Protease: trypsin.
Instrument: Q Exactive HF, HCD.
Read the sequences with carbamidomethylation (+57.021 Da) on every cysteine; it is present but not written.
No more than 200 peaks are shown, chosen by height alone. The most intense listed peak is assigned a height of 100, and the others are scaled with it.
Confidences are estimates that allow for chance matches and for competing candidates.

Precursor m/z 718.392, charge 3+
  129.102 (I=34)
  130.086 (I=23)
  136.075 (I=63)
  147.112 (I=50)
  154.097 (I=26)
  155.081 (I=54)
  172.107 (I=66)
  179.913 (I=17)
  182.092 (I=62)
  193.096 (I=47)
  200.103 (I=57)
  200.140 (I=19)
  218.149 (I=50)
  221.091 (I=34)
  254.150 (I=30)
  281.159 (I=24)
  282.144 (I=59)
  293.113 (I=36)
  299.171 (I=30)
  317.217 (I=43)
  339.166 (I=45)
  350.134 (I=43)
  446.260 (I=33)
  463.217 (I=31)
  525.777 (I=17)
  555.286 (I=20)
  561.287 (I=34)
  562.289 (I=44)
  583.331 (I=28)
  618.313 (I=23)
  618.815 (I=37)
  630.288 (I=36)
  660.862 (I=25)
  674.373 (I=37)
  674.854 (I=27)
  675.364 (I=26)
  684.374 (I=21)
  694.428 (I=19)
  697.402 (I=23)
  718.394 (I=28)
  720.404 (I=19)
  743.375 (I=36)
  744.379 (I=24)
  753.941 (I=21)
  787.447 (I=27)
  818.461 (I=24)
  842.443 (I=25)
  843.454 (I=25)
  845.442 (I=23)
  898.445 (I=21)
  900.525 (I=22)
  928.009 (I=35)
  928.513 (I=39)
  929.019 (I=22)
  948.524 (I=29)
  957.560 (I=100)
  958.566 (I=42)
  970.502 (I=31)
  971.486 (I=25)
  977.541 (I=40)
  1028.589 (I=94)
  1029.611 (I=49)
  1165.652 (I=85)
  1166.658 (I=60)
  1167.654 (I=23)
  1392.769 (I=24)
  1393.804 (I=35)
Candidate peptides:
1. QAVGYEIVQHAGLIIDEVAK: firm
Elemental formula: C97H157N25O30; Calculated monoisotopic mass: 2152.1528 Da; Matched intensity: 75%; Measured neutral mass: 2152.154 Da; Order taken from the database: Q1-A2, G4-I7, V8-Q9, G12-L13
Peak annotations:
957.560  y9+
1028.589  y10+
1165.652  y11+
172.107  a2+
136.075  immonium Y
182.092  b2-H2O+
1166.658  y11+ iso1
282.144  b3-NH3+
200.103  b2+
218.149  y2+
147.112  y1+
193.096  int(GY-CO)
339.166  b4-NH3+
350.134  int(GYE)
317.217  y3+
958.566  y9+ iso1
977.541  y18++
928.513  y17++ iso1
674.373  y6+
630.288  b6-H2O+
743.375  b7-H2O+
293.113  int(YE)
928.009  y17++
561.287  y5+
221.091  int(GY)
129.102  y1-H2O+
446.260  y4+
970.502  b9-H2O+
463.217  int(GYEI)
299.171  b3+
583.331  y11++
718.394  precursor+++
674.854  b13-H2O++
787.447  y7+
842.443  b8-H2O+
971.486  b9-NH3+
744.379  b7-H2O+ iso1
281.159  b3-H2O+
1392.769  y13+
618.313  b12-H2O++
845.442  b16-H2O++
130.086  y1-NH3+
1167.654  y11+ iso2
929.019  y17++ iso2
200.140  y2-H2O+